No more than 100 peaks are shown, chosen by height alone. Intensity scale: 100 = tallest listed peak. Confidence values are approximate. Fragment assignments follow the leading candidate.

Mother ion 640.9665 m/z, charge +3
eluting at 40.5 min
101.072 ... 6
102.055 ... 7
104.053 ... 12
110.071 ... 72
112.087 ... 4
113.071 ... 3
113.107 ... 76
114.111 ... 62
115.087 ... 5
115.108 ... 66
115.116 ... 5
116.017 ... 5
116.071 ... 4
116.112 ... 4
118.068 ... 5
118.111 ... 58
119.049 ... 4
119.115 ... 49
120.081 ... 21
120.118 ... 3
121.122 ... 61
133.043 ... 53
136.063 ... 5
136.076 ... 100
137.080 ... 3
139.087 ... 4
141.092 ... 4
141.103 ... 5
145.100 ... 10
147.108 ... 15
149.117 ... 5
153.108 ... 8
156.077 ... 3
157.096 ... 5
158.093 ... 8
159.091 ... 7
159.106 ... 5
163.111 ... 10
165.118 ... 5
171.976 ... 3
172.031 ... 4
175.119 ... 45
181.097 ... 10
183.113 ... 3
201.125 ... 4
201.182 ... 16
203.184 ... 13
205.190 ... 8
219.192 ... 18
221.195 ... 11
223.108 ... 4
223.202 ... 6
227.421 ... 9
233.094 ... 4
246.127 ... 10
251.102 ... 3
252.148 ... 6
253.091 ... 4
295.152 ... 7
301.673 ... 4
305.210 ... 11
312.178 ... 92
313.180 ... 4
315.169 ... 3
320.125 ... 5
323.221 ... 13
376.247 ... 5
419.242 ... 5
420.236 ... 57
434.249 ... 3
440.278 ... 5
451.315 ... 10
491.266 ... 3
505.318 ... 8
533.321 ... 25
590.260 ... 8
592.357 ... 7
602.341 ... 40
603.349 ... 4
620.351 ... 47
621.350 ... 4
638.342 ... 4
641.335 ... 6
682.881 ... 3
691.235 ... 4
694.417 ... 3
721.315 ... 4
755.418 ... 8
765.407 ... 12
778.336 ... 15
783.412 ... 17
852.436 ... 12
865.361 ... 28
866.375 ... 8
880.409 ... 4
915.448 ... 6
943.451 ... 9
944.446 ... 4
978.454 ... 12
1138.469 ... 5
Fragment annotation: 175.12 is y1 +R; 312.18 is y2 +H; 590.26 is y4 +YD; 721.32 is y5 +M; 778.34 is y6 +G; 865.36 is y7 +S; 978.45 is y8 +L; 1138.47 is y9 +C(cam); 420.24 is b1 +(itraq8)-D; 533.32 is b2 +L; 620.35 is b3 +S; 783.41 is b4 +Y; 943.45 is b5 +C(cam); 158.09 is y1-NH3; 295.15 is y2-NH3; 602.34 is b3-H2O; 765.41 is b4-H2O; 592.36 is a3; 755.42 is a4; 915.45 is a5; 183.11 is int LS-H2O; 201.13 is int LS; 223.11 is int SY-CO; 233.09 is int SY-H2O; 251.10 is int SY; 253.09 is int DH; 104.05 is immonium M; 110.07 is immonium H; 112.09 is immonium R-NH3; 133.04 is immonium C(cam); 136.08 is immonium Y; 305.21 is cleaved tag; 113.11 is tag reporter; 114.11 is tag reporter; 115.11 is tag reporter; 115.12 is tag reporter; 116.11 is tag reporter; 118.11 is tag reporter; 119.12 is tag reporter; 120.12 is tag reporter; 121.12 is tag reporter; 137.08 is immonium Y isotope; 313.18 is y2 isotope; 603.35 is b3-H2O isotope; 621.35 is b3 isotope; 944.45 is b5 isotope
Best match: (itraq8)-DLSYC(cam)LSGMYDHR
How sure: 99%
Elemental formula: C75[13C]7H125N22[15N]O26S2
Calculated mass: 1919.8813 Da
Precursor mass error: -1.9 ppm
Matched intensity: 75%
Backbone bonds with an ion: 11 of 12
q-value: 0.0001
Order not shown by the fragments: Y10-D11

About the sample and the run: organism=Capra hircus. Sample details: strain: Anhui white goat; material: ovary; itraq mix: prepubertal and pubertal ovaries. Digestion: trypsin. Spectra were acquired on Q Exactive HF.